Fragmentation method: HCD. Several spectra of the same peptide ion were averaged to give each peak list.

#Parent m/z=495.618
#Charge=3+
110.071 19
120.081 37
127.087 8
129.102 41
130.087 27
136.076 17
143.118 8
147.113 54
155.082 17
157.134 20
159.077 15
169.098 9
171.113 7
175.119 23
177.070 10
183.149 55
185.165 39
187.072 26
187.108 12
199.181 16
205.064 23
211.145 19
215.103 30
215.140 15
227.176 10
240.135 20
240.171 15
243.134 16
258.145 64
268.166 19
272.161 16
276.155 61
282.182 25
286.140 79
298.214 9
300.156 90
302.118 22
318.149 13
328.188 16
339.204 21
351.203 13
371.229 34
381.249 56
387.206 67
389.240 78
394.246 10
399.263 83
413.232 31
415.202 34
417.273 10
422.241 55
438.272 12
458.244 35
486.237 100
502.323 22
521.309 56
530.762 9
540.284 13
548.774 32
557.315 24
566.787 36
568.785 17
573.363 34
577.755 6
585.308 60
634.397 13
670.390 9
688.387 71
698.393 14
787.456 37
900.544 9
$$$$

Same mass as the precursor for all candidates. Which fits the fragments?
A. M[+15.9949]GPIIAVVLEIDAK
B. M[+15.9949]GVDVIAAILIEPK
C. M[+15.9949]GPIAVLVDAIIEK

C, i.e. M[+15.9949]GPIAVLVDAIIEK. Series b and y, matched ions: 8 for A, 3 for B and 14 for C.

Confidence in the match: 99%
Identified fragments: {"y1-H2O": 129.102, "y1-NH3": 130.087, "y1": 147.113, "a2": 177.070, "b2": 205.064, "y2-H2O": 258.145, "int GPI": 268.166, "y2": 276.155, "int PIA": 282.182, "int VDA": 286.140, "int AII": 298.214, "int DAI": 300.156, "b3": 302.118, "int LVD": 328.188, "int GPIA": 339.204, "b4-CH4SO": 351.203, "y3-H2O": 371.229, "int PIAV": 381.249, "a4": 387.206, "y3": 389.240, "b4": 415.202, "b5-CH4SO": 422.241, "a5": 458.244, "b5": 486.237, "y4": 502.323, "b6-CH4SO": 521.309, "a6": 557.315, "y5": 573.363, "b6": 585.308, "b7-CH4SO": 634.397, "a7": 670.390, "y6": 688.387, "b7": 698.393, "y7": 787.456, "y8": 900.544}